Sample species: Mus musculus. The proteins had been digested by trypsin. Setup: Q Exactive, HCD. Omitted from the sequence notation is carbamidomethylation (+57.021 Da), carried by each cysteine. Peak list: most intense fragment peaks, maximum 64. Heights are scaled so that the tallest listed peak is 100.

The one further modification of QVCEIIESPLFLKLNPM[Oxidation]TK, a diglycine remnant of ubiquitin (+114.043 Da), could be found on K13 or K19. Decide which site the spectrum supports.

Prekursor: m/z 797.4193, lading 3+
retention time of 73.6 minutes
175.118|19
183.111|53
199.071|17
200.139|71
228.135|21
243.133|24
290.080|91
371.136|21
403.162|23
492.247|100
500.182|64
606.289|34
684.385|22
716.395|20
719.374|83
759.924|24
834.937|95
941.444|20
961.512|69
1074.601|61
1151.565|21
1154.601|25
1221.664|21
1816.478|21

The residue carrying it is K13: QVCEIIESPLFLK[GG]LNPM[Oxidation]TK. y4+ at 492.247 and y6+ at 719.374 can be explained by K13 but not by K19.

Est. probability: 99%
Ion assignments: 492.25 is y4+ | 606.29 is y5+ +N | 719.37 is y6+ +L | 961.51 is y7+ +K[GG] | 1074.60 is y8+ +L | 1221.66 is y9+ +F | 716.40 is y11++ +PL | 759.92 is y12++ +S | 228.14 is b2+ +QV | 371.14 is b3-NH3+ | 500.18 is b4-NH3+ | 941.44 is b8-H2O+ | 1151.57 is b10-H2O+ | 200.14 is a2+ | 243.13 is internal EI | 290.08 is internal CE | 403.16 is internal CEI